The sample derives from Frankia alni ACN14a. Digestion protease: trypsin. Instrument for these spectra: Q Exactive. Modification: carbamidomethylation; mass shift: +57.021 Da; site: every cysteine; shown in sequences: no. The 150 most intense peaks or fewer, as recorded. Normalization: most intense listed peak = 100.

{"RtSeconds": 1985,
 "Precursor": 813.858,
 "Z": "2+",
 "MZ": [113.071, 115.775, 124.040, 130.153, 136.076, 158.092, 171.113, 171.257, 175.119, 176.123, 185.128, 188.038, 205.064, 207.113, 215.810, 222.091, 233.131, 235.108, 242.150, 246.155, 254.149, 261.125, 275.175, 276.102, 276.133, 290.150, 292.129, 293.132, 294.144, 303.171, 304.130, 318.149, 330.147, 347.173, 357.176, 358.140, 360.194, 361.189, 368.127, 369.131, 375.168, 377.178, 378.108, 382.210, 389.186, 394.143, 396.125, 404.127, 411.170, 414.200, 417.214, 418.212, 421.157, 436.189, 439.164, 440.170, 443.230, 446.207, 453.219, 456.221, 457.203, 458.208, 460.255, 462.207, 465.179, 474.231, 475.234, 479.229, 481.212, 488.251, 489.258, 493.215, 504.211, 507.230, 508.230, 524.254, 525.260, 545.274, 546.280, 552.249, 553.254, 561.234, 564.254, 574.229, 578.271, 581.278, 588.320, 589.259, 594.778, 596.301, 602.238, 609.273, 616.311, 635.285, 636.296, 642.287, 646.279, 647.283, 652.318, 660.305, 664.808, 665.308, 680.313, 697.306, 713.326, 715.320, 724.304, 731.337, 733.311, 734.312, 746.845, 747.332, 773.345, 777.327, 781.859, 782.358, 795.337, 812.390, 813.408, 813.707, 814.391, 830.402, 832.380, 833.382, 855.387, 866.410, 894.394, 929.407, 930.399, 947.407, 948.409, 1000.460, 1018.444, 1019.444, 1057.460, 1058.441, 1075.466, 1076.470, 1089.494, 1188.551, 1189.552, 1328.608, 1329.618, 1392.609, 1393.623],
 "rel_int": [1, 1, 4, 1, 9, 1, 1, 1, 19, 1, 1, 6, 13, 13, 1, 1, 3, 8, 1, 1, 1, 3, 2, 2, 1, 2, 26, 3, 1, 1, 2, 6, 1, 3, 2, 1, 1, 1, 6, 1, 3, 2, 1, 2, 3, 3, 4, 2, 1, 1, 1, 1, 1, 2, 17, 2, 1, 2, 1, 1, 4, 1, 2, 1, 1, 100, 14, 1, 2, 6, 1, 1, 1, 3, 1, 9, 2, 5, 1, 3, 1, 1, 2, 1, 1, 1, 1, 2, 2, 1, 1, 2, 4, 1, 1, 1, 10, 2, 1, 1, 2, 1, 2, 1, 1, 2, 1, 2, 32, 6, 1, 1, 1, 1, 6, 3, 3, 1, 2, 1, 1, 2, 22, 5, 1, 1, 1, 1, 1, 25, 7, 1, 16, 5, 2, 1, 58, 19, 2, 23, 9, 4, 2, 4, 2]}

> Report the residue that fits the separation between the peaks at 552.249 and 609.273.
Here the gap is 57.024, a match for glycine (G) with its residue mass of 57.021.

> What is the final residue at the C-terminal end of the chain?
Arginine [R].

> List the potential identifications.
* AYGM(ox)LGADVSGDPSDR (99%)

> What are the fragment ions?
136.08 [imm(Y)] | 158.09 [y1-17] | 171.11 [int. LG] | 175.12 [y1] | 176.12 [y1 isotope] | 205.06 [int. GM(ox)] | 207.11 [a2] | 233.13 [int. M(ox)L-28] | 235.11 [b2] | 242.15 [int. LGA] | 261.13 [int. M(ox)L] | 292.13 [b3] | 293.13 [b3 isotope] | 318.15 [int. GM(ox)L] | 357.18 [int. LGAD] | 368.13 [int. YGM(ox)] | 369.13 [int. YGM(ox) isotope] | 375.17 [b4-64] | 377.18 [y3] | 389.19 [int. M(ox)LGA] | 411.17 [a4] | 421.16 [b4-18] | 439.16 [b4] | 440.17 [b4 isotope] | 456.22 [y4-18] | 457.20 [y4-17] | 458.21 [y4-17 isotope] | 474.23 [y4] | 475.23 [y4 isotope] | 481.21 [int. YGM(ox)L] | 488.25 [b5-64] | 489.26 [b5-64 isotope] | 524.25 [a5] | 525.26 [a5 isotope] | 545.27 [b6-64] | 546.28 [b6-64 isotope] | 552.25 [b5] | 553.25 [b5 isotope] | 581.28 [a6] | 589.26 [y5] | 594.78 [y12^2+] | 609.27 [b6] | 616.31 [b7-64] | 646.28 [y6] | 647.28 [y6 isotope] | 680.31 [b7] | 731.34 [b8-64] | 733.31 [y7] | 734.31 [y7 isotope] | 777.33 [b8-18] | 781.86 [p-64^2+] | 782.36 [p-64^2+ isotope] | 795.34 [b8] | 830.40 [b9-64] | 832.38 [y8] | 833.38 [y8 isotope] | 947.41 [y9] | 948.41 [y9 isotope] | 1018.44 [y10] | 1019.44 [y10 isotope] | 1057.46 [y11-18] | 1058.44 [y11-17] | 1075.47 [y11] | 1076.47 [y11 isotope] | 1188.55 [y12] | 1189.55 [y12 isotope] | 1328.61 [y14-64] | 1329.62 [y14-64 isotope] | 1392.61 [y14] | 1393.62 [y14 isotope]

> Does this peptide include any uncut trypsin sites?
Zero.

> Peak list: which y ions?
y1, y3, y4, y5, y6, y7, y8, y9, y10, y11, y12 and y14.